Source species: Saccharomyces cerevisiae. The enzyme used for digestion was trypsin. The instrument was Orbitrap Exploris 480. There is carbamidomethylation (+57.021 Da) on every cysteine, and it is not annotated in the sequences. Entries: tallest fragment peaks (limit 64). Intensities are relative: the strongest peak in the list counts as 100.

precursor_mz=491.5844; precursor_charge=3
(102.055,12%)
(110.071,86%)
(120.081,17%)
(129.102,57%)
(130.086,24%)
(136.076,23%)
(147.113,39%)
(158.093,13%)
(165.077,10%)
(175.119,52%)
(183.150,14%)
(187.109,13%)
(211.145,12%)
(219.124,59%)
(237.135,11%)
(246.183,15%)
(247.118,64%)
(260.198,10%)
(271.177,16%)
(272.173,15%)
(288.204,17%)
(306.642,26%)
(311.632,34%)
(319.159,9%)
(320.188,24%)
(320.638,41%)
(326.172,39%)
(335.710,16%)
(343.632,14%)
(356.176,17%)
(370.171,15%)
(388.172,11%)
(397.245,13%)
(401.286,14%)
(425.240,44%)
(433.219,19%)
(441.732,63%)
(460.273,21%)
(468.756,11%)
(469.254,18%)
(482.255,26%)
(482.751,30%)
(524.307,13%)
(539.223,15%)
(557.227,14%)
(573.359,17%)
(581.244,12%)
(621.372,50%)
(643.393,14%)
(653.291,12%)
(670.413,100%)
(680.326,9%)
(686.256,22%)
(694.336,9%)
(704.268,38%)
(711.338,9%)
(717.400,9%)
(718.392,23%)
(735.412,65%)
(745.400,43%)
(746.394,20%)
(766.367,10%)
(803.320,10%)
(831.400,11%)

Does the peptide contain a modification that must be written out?
Yes, modified as follows: oxidation on M7.

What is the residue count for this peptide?
14 residues long.

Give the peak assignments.
110.071 immonium H; 129.102 y1-H2O; 130.086 y1-NH3; 147.113 y1; 246.183 y2; 326.172 int(PID); 335.710 y6^2; 343.632 b7-H2O^2; 425.240 int(VPID); 460.273 y4; 524.307 int(PIDVV); 539.223 b6-H2O; 557.227 b6; 573.359 y5; 670.413 y6; 686.256 b7-H2O; 704.268 b7; 803.320 b8

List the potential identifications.
GSTHSSM[Oxidation]VPIDVVK
Confidence: near certain, 99%

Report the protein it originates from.
Mitochondrial phosphate carrier protein (MIR1, P23641), residues 29 to 42.

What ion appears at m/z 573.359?
The identity of the m/z 573.359 peak is y5: the last 5 residues (IDVVK), charge 1+.

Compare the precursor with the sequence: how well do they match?
The calculated value is m/z 491.5853, and the resulting error is -1.8 ppm.

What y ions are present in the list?
y1, y2, y4, y5 and y6.